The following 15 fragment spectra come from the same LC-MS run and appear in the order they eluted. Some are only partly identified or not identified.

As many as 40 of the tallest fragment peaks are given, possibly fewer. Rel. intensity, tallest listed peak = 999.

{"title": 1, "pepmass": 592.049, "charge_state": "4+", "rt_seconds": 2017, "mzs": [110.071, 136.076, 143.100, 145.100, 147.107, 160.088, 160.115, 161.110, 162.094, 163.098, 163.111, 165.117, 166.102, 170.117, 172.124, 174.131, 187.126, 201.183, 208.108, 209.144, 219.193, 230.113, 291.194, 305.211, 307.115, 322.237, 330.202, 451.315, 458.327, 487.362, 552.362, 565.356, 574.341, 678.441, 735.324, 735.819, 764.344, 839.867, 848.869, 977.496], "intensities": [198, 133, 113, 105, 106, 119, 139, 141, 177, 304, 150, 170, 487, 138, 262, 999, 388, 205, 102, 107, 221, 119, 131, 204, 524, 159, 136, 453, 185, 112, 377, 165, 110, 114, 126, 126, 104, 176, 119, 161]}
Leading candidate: [+304.2054]-GSYSC[+58.0055]E[+14.0157]VTHEGSTVTK[+304.2054] [20%]; alternatively [+304.2054]-GSYSC[+58.0055]EVTHE[+14.0157]GSTVTK[+304.2054] [15%]; alternatively other [65%]
Peaks accounted for, taking the likeliest candidate:
y1	451.315
y2	552.362
b10++	735.324
b13-H2O++	848.869
imm. H	110.071
imm. Y	136.076
cleaved tag	305.211
b10++ isotope	735.819

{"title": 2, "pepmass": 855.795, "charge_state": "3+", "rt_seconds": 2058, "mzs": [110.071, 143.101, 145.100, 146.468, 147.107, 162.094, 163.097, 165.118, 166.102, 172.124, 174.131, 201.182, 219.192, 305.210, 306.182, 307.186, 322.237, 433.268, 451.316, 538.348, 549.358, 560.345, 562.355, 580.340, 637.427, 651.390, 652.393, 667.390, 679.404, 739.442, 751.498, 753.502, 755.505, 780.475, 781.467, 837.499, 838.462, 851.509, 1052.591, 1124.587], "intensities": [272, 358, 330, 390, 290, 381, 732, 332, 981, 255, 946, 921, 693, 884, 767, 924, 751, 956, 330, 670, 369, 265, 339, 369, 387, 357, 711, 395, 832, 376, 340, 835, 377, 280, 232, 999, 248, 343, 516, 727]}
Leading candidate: (itraq8)-QFVSSSTTVN(deam)RGGSAIESK(itraq8) via the M+1 peak [75%]; alternatively (itraq8)-QFVSSSTTVNRGGSAIESK(itraq8) via the M+2 peak [10%]
Peaks accounted for, taking the likeliest candidate:
y1	451.316
y2	538.348
y3	667.390
y4	780.475
y5	851.509
y8	1052.591
b1	433.268
b2	580.340
b3	679.404
b8-H2O	1124.587
cleaved tag	305.210

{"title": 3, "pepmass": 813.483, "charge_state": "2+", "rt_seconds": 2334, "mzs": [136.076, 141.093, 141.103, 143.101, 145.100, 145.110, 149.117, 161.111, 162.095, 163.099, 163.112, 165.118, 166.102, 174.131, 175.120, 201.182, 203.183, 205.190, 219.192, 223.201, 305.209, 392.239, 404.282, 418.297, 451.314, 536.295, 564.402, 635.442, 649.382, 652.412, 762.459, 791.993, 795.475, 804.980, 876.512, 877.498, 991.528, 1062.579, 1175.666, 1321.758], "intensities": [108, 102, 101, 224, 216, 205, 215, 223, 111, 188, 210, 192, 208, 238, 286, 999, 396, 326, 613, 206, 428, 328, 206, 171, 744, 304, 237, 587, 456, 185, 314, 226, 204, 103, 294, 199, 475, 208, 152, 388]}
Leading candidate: (itraq8)-SGSLLNN(deam)AIK(itraq8) [95%]
Peaks accounted for:
y1	451.314
y2	564.402
y3	635.442
b1	392.239
b3	536.295
b4	649.382
b5	762.459
b6	876.512
b7	991.528
b8	1062.579
b9	1175.666
prec-NH3++	804.980

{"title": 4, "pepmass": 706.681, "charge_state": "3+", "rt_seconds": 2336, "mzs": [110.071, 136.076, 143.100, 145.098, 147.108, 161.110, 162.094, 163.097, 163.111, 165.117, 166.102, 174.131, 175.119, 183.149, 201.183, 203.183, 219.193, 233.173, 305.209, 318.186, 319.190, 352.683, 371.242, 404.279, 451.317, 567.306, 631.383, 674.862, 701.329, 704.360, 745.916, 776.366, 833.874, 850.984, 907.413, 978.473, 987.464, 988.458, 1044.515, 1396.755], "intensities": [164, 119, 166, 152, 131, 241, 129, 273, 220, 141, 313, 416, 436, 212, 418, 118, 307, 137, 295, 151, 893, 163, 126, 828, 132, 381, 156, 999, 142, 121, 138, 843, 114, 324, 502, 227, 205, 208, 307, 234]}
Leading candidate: no reliable match

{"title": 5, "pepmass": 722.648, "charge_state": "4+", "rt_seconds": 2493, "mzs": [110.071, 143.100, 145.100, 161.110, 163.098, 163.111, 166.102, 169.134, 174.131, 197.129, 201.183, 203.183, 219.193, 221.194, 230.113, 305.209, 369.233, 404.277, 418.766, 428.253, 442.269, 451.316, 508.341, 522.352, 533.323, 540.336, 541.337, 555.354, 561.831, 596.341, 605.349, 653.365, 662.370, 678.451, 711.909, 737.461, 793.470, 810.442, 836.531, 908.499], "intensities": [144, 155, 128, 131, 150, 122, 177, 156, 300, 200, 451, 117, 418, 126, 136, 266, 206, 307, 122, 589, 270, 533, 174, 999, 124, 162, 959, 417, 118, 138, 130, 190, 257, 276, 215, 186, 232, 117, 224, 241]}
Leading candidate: (itraq8)-HIPVVSQGSNVQSLTQDDGVAK(itraq8) [75%]; alternatively other [25%]
Peaks accounted for:
y1	451.316
y2	522.352
y4	678.451
y5	793.470
y6	908.499
b1	442.269
b2	555.354
b7++	533.323
b8++	561.831
b9++	605.349
b10++	662.370
b11++	711.909
b9-H2O++	596.341
b10-H2O++	653.365
b13-H2O++	810.442
internal PV-CO	169.134
internal PV	197.129
internal TQ	230.113
internal VQSL	428.253
imm. H	110.071

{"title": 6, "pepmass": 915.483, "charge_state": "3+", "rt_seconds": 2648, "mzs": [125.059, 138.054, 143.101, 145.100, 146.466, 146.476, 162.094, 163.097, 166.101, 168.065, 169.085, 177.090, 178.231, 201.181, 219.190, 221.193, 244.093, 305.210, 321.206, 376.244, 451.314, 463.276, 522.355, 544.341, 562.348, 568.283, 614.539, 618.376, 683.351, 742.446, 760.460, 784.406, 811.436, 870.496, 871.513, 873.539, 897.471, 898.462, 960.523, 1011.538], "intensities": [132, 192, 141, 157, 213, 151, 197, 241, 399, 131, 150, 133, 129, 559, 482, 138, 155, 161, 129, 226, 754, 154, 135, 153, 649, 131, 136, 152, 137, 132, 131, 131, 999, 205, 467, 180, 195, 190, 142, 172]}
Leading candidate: [+304.2054]-ASVPTIQDQASAMQLSQC[+58.0055]AK[+304.2054] via the M+1 peak [85%]; alternatively other [15%]
Peaks accounted for:
y1	451.314
y2	522.355
y4	811.436
y5	898.462
y6	1011.538
b1	376.244
b2	463.276
b3	562.348
b5	760.460
b6	873.539
b3-H2O	544.341
b5-H2O	742.446
internal QD	244.093
cleaved tag	305.210

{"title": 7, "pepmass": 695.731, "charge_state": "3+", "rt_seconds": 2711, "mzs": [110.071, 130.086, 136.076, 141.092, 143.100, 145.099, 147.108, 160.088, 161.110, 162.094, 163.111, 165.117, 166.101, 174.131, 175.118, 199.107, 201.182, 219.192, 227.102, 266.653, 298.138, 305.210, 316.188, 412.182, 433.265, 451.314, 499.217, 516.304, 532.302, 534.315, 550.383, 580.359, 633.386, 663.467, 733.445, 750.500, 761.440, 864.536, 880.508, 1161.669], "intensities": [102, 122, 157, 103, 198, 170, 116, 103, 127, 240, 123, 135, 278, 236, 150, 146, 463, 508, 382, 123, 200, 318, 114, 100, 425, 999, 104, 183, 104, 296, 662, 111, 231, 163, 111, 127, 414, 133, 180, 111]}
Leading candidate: (itraq8)-QTVQFP(ox)EANSLVK(itraq8) [55%]; alternatively other [45%]
Peaks accounted for:
y1	451.314
y2	550.383
y3	663.467
y4	750.500
y5	864.536
b1	433.265
b2	534.315
b3	633.386
b4	761.440
b2-H2O	516.304
a4	733.445
cleaved tag	305.210

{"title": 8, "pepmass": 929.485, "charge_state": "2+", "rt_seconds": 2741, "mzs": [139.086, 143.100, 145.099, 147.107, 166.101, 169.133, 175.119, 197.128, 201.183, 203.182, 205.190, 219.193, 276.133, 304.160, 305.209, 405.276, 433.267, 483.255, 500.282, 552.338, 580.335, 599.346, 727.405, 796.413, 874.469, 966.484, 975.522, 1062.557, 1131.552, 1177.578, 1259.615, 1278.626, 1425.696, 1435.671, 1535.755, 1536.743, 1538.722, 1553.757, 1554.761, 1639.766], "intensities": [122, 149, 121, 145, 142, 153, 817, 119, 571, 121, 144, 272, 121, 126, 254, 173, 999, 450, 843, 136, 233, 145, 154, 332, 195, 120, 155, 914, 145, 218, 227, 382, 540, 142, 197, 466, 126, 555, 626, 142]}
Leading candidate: (itraq8)-QFTDSTFQVPVQ(deam)R [99%]
Peaks accounted for:
y1	175.119
y2	304.160
y4	500.282
y5	599.346
y6	727.405
y7	874.469
y8	975.522
y9	1062.557
y10	1177.578
y11	1278.626
y12	1425.696
b1	433.267
b2	580.335
b4	796.413
b7	1131.552
b8	1259.615
y4-NH3	483.255
b6-H2O	966.484
a1	405.276
a2	552.338
internal VP-CO	169.133
internal VP	197.128
internal FQ	276.133
cleaved tag	305.209

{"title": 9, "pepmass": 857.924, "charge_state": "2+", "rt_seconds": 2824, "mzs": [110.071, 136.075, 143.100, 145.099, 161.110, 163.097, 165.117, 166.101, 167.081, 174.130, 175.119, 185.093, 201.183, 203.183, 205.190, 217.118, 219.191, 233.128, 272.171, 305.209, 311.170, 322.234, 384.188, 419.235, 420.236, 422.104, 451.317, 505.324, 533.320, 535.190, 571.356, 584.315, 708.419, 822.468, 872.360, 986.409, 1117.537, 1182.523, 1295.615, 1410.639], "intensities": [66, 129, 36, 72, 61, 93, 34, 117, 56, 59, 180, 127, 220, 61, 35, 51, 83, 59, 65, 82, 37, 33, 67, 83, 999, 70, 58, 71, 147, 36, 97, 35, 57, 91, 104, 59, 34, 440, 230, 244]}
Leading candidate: [+304.2054]-DIPVNP[+15.9949]M[+15.9949]C[+58.0055]IYR [40%]; alternatively other [60%]
Peaks accounted for:
y1	175.119
y6	872.360
y7	986.409
y9	1182.523
y10	1295.615
b1	420.236
b2	533.320
a2	505.324
internal PVN	311.170
internal P[+15.9949]M[+15.9949]C[+58.0055]	422.104
internal P[+15.9949]M[+15.9949]C[+58.0055]I	535.190
imm. Y	136.075
cleaved tag	305.209

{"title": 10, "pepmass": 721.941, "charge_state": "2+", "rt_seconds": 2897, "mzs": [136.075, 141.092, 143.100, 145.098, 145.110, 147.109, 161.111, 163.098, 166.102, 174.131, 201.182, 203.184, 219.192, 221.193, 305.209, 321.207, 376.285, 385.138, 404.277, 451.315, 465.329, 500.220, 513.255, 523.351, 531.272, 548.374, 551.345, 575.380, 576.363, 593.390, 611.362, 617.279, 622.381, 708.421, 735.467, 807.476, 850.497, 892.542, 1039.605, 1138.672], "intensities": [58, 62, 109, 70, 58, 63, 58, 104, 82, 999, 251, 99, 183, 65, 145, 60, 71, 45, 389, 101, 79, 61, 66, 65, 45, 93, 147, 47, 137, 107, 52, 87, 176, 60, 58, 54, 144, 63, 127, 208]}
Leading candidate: unassigned

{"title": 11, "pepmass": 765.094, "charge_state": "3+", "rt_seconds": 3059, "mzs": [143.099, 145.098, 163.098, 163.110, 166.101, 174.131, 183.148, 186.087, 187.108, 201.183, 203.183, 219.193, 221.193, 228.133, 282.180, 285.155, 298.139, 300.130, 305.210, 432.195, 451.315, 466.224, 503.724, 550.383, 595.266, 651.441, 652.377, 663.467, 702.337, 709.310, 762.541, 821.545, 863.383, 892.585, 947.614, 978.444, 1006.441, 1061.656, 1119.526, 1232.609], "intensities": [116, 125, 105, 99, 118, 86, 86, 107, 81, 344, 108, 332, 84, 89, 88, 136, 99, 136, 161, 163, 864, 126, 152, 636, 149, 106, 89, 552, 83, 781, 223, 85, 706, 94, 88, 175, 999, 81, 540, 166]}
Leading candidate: [+304.2054]-C[+58.0055]ENPGE[+14.0157]LLNGQVIVK[+304.2054] [40%]; alternatively other [60%]
Peaks accounted for:
y1	451.315
y2	550.383
y3	663.467
y4	762.541
y6	947.614
y7	1061.656
b1	466.224
b2	595.266
b3	709.310
b5	863.383
b6	1006.441
b7	1119.526
b8	1232.609
a6	978.444
internal GQ	186.087
internal LN	228.133
internal LNG	285.155
internal PGE[+14.0157]	298.139
internal NGQ	300.130
cleaved tag	305.210

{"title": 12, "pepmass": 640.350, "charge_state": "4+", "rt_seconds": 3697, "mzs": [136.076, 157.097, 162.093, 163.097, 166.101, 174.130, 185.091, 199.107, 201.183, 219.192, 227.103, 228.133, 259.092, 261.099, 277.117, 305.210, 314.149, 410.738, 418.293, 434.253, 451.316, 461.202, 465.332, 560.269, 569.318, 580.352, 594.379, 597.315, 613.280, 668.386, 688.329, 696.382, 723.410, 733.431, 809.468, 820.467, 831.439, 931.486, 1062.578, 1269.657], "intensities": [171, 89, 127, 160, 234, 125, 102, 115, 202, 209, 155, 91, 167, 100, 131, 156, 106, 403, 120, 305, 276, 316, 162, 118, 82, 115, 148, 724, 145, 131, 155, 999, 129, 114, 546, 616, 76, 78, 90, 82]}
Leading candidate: (itraq8)-EYVLPSFEVQLEPEE(me)K(itraq8) [55%]; alternatively (itraq8)-EYVLPSFEVQLEPE(me)EK(itraq8) [35%]
Peaks accounted for, taking the likeliest candidate:
y1	451.316
y2	594.379
y3	723.410
y4	820.467
y4++	410.738
y6	1062.578
b1	434.253
b2	597.315
b3	696.382
b4	809.468
b8	1269.657
y5-H2O	931.486
a2	569.318
a3	668.386
internal PS-CO	157.097
internal PS	185.091
internal EP-CO	199.107
internal EP	227.103
internal VQ	228.133
internal FE	277.117
internal PSFE	461.202
internal PSFEV	560.269
internal PSFEVQ	688.329
imm. Y	136.076
cleaved tag	305.210

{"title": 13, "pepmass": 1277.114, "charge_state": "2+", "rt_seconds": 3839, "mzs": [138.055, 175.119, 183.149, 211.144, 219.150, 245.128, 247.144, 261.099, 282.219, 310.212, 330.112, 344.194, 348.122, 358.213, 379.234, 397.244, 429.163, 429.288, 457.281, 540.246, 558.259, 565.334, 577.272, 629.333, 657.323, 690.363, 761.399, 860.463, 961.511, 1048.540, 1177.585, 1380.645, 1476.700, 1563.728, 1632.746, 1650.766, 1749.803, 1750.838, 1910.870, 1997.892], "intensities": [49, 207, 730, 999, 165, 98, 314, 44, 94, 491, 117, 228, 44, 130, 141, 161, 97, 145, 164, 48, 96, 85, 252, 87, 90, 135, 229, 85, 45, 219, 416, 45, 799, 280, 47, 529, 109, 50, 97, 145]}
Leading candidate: VFPLVSC[+58.0055]VSSPSDESTVALGC[+58.0055]LAR [90%]
Peaks accounted for:
y1	175.119
y5	577.272
y6	690.363
y7	761.399
y8	860.463
y9	961.511
y10	1048.540
y11	1177.585
y14	1476.700
y15	1563.728
y16	1650.766
y17	1749.803
y18	1910.870
y19	1997.892
b2	247.144
b3	344.194
b4	457.281
y16-H2O	1632.746
a2	219.150
a4	429.288
internal PL-CO	183.149
internal PL	211.144
internal FP	245.128
internal PLV	310.212
internal VSC[+58.0055]-H2O	330.112
internal VSC[+58.0055]	348.122
internal FPL	358.213
internal PLVS	397.244
internal PSDE	429.163
internal PLVSC[+58.0055]	558.259
internal PLVSC[+58.0055]V	657.323

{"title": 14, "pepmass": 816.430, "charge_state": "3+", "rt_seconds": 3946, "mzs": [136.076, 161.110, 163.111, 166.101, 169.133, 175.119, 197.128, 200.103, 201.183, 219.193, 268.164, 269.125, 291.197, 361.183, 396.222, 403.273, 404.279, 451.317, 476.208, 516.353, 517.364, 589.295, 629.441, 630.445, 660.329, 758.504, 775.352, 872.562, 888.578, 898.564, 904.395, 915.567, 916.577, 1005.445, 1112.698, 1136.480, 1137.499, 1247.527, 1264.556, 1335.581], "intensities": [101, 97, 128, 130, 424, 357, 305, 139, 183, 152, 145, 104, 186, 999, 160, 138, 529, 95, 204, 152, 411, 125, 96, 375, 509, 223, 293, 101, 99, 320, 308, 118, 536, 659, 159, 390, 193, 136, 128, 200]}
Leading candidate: (itraq8)-ILVQGTPVAQMTEDAIDGER [70%]; alternatively other [30%]
Peaks accounted for:
y1	175.119
y3	361.183
y4	476.208
y5	589.295
y6	660.329
y7	775.352
y8	904.395
y9	1005.445
y10	1136.480
y11	1264.556
y12	1335.581
b3	630.445
b4	758.504
b6	916.577
b8	1112.698
y11-NH3	1247.527
b6-H2O	898.564
a6	888.578
internal PV-CO	169.133
internal PV	197.128
internal AQ	200.103
internal PVA	268.164
internal PVAQ	396.222

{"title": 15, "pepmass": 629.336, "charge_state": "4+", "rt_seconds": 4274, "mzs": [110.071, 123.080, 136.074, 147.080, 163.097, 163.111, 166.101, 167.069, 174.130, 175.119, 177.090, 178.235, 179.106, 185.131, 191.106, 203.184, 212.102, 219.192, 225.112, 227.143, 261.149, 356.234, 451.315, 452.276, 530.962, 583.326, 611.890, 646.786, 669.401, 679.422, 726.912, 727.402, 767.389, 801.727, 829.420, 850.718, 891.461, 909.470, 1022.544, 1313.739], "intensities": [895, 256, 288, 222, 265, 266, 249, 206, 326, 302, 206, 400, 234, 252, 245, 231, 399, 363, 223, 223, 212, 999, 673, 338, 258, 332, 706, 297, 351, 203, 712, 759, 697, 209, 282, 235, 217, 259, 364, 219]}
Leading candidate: (itraq8)-FEADTGHN(deam)DVALLDLARPVR [90%]
Peaks accounted for:
y1	175.119
y6++	356.234
y11++	611.890
y12++	669.401
y13++	726.912
y16+++	583.326
b1	452.276
b4	767.389
b9++	646.786
imm. H	110.071

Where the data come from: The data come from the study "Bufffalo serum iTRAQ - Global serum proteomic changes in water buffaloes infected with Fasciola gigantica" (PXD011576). Species: Bos taurus. Recorded for this sample: material: serum; extract: abundant protein depletion (ProteoMiner), tryptic peptides. Protein cleavage by trypsin. The mass spectrometer used was LTQ Orbitrap, with HCD as the fragmentation method.